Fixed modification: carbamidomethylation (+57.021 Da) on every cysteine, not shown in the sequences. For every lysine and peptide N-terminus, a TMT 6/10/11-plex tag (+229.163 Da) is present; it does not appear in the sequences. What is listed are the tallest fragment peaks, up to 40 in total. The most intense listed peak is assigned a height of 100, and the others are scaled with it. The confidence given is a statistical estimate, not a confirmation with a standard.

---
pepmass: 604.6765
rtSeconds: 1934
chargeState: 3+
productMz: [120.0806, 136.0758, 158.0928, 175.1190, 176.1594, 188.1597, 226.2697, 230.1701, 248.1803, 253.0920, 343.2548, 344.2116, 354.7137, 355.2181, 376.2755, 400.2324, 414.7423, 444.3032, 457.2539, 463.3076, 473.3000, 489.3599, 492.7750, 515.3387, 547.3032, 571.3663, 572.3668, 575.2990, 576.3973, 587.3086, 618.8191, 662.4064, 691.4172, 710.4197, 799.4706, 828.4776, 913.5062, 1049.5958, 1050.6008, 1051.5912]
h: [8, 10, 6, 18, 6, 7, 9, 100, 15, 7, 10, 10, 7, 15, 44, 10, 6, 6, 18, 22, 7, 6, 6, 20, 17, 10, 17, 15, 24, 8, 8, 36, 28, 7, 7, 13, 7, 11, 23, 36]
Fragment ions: y1 +K = 376.2755, y2 +S = 463.3076, y3 +L = 576.3973, y4 +D = 691.4172, y5 +H = 828.4776, y5^2 = 414.7423, b1 +I = 343.2548, b2 +T = 444.3032, b3 +A = 515.3387, b4 +F = 662.4064, b5 +H = 799.4706, b5^2 = 400.2324, b6 +N = 913.5062, b6^2 = 457.2539, b7^2 +A = 492.7750, b9^2 +HD = 618.8191, int(HD) = 253.0920, immonium F = 120.0806, tag ion = 230.1701
Best candidate: ITAFHNAHDLSK (99%)
Mods: only the fixed ones | Formula: C76[13C]8H132N20[15N]2O22 | Matched intensity: 59% | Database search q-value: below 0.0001 | From protein: Cohesin subunit SA-2 (STAG2, Q8N3U4) | Protein's organism: Homo sapiens | Neutral mass: 1811.008 Da

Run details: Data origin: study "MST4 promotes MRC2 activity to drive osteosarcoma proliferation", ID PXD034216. Species sampled: Homo sapiens. Conditions of this sample: strain: SaOS-2; material: osteosarcoma cells; tmt mix: MST4 overexpression and empty vector control, three replicates each. The proteins were cleaved with trypsin. Instrument: Orbitrap Fusion (fragmentation by HCD).